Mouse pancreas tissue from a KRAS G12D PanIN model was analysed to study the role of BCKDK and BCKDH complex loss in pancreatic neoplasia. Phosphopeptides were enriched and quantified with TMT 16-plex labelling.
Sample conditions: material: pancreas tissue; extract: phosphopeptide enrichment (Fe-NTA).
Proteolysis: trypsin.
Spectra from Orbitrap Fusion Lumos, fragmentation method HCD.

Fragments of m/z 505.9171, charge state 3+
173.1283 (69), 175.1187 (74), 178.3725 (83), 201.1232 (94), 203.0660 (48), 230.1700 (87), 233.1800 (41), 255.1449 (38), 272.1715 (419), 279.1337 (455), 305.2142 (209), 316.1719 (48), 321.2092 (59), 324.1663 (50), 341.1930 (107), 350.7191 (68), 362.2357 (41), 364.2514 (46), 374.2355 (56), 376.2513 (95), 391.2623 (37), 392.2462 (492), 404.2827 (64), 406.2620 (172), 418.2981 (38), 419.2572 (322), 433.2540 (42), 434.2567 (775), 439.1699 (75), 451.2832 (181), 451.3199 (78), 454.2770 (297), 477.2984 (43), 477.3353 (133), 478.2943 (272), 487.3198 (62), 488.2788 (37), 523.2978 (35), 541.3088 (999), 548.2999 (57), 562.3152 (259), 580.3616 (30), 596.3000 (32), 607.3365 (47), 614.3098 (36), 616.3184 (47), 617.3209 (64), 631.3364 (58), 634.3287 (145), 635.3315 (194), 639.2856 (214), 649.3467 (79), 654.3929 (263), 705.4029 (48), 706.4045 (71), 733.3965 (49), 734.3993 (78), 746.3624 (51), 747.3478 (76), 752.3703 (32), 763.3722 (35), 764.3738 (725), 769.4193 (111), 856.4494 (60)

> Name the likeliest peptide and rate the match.
(tmtpro)-EQSDISIS(ph)PR
Probability: 0.99

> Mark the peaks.
int IS-CO = 173.1283, y(1) = 175.1187, int IS = 201.1232, int SD = 203.0660, y(2)-NH3 = 255.1449, y(2) = 272.1715, intact tag = 305.2142, y(3)-H3PO4 = 341.1930, a(1) = 406.2620, b(1) = 434.2567, y(3) = 439.1699, y(4)-H3PO4 = 454.2770, y(5)-H3PO4 = 541.3088, b(2) = 562.3152, b(3)-H2O = 631.3364, y(5) = 639.2856, b(3) = 649.3467, y(6)-H3PO4 = 654.3929, b(4)-H2O = 746.3624, b(4)-NH3 = 747.3478, y(6) = 752.3703, b(4) = 764.3738, y(7)-H3PO4 = 769.4193, y(8)-H3PO4 = 856.4494

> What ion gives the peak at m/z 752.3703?
That peak, m/z 752.3703, is y(6): the last 6 residues (ISISPR), charge 1+.

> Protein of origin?
Arginine/serine-rich coiled-coil protein 2 (Rsrc2, S4R2L4), residues 25 to 34.

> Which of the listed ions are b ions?
b1, b2, b3 and b4.